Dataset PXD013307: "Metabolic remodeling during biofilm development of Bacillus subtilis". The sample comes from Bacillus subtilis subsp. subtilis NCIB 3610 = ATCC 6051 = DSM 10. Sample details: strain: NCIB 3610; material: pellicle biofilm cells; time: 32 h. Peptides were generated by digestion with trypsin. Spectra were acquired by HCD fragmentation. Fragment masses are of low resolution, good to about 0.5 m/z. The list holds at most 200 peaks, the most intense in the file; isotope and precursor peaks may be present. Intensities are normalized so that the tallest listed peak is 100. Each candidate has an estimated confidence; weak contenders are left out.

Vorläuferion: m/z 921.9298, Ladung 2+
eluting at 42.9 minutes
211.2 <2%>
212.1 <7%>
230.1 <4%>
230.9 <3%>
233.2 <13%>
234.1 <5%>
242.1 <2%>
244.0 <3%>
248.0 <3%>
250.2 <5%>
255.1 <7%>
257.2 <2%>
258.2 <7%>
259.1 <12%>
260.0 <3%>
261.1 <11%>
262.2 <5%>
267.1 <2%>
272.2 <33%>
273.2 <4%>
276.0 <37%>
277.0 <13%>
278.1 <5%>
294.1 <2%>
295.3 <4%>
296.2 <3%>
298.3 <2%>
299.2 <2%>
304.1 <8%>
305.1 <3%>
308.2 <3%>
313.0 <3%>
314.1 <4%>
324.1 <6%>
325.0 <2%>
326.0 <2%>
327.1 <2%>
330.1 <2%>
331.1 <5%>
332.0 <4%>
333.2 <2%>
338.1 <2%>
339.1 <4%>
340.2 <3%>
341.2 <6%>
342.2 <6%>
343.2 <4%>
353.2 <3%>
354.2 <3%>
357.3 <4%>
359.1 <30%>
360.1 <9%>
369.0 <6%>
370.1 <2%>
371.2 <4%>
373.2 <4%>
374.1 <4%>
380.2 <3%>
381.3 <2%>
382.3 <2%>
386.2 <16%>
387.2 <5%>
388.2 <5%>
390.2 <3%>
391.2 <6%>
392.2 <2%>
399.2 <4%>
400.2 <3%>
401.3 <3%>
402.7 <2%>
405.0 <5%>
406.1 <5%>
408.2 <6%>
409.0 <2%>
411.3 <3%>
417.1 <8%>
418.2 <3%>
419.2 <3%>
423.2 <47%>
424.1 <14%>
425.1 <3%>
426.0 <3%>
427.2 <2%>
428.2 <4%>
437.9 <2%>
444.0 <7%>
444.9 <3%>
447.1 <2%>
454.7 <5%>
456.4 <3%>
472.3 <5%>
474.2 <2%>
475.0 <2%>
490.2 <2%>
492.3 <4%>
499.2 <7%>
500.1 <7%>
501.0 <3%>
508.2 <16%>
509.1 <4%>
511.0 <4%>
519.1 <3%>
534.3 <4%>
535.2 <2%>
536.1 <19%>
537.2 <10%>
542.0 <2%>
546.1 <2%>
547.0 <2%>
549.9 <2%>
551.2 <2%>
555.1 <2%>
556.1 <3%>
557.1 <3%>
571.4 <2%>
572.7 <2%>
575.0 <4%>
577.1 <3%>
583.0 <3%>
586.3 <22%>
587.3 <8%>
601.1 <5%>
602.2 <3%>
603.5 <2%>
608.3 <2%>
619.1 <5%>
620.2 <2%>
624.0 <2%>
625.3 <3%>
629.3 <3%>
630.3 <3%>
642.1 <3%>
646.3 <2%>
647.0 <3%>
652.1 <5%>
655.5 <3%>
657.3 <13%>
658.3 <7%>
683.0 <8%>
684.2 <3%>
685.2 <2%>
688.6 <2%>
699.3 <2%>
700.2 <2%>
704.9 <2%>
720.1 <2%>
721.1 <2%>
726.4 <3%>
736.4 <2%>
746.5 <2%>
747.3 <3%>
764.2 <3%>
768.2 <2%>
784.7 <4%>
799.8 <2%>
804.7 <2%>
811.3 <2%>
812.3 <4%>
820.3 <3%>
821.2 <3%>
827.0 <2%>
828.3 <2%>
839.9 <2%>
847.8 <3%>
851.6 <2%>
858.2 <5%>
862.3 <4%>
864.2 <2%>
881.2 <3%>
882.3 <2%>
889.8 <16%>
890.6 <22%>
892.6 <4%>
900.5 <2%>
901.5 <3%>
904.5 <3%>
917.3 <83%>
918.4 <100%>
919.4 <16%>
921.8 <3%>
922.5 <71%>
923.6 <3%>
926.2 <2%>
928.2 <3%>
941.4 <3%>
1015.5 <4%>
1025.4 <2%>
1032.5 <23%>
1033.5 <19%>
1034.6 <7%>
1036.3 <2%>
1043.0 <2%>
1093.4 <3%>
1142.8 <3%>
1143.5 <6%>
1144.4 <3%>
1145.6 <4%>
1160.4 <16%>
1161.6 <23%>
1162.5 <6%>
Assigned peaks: y_2 +PR 272.2 | y_3 +N 386.2 | y_4 +L 499.2 | y_5 +S 586.3 | y_6 +A 657.3 | y_7 +Y 820.3 | y_8 +P 917.3 | y_9 +D 1032.5 | y_10 +Q 1160.4 | b_2 +M(ox)Q 276.0 | b_3 +M(ox) 423.2 | b_4 +I 536.1 | b_6 +FQ 811.3 | b_2-NH3 259.1 | b_3-NH3 406.1 | a_4 508.2 | y_3 isotope 387.2 | b_3 isotope 424.1 | y_5 isotope 587.3 | y_6 isotope 658.3
Possible sequences:
#1 M(ox)QM(ox)IFQDPYASLNPR: very high
Calculated mass: 1841.8440 Da; Matched intensity: 30%; Cleavages seen: 12 of 14; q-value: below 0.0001; From protein: Oligopeptide transport ATP-binding protein OppF (oppF, P24137); Residues: 89-103; Protein's organism: Bacillus subtilis; Neutral mass: 1841.845 Da